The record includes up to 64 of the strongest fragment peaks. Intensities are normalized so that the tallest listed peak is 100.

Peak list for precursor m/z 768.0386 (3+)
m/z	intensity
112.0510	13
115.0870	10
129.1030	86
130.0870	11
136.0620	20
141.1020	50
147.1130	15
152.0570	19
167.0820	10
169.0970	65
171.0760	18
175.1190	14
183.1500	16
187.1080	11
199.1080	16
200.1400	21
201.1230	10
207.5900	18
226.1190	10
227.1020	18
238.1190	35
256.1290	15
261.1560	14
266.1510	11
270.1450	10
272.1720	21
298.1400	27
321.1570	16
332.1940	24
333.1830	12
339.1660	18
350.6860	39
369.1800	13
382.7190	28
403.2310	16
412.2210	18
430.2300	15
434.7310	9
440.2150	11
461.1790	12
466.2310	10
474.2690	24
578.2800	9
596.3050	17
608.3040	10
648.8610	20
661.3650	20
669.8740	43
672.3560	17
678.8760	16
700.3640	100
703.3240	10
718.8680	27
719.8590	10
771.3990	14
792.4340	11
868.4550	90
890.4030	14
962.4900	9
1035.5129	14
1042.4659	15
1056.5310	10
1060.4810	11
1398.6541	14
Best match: KAETPS(+79.97)PVSTPASTPAPEAAAGGK, probability 85% / KAETPSPVST(+79.97)PASTPAPEAAAGGK, probability 5%
Formula: C95H157N26O38P
Calculated mass: 2301.0890 Da
Intensity explained: 53%
Bond coverage: 12 of 23
Organism: Neurospora crassa
Peak assignments (top candidate): y1-H2O = 129.1030 | y1-NH3 = 130.0870 | y1 = 147.1130 | y2-NH3 = 187.1080 | b2 = 200.1400 | internal-PAS-H2O = 238.1190 | internal-PAS = 256.1290 | y3 = 261.1560 | internal-PAP = 266.1510 | internal-TPA = 270.1450 | internal-APE = 298.1400 | y4 = 332.1940 | y8++ = 350.6860 | internal-APEA = 369.1800 | y5 = 403.2310 | b4-H2O = 412.2210 | b4 = 430.2300 | y10++ = 434.7310 | internal-PEAAA = 440.2150 | internal-PS(+79.97)PV = 461.1790 | internal-PAPEA = 466.2310 | y6 = 474.2690 | b6-H3PO4 = 596.3050 | y8 = 700.3640 | y9 = 771.3990 | b8-H3PO4 = 792.4340 | y10 = 868.4550 | b8 = 890.4030 | y12 = 1056.5310 | b10-H2O = 1060.4810

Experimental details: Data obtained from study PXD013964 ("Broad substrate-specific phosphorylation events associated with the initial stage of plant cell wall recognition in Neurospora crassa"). The sample material stems from Neurospora crassa. Experimental condition: strain: FGSC 2489; genotype: wild type; medium: Vogel's salts, pre-grown on 2% sucrose; treatment: glucomannodextrins; dose: 2 mM; time: 2 minute; extract: IMAC phosphopeptide enrichment. enzyme=trypsin. The instrument used was Q Exactive.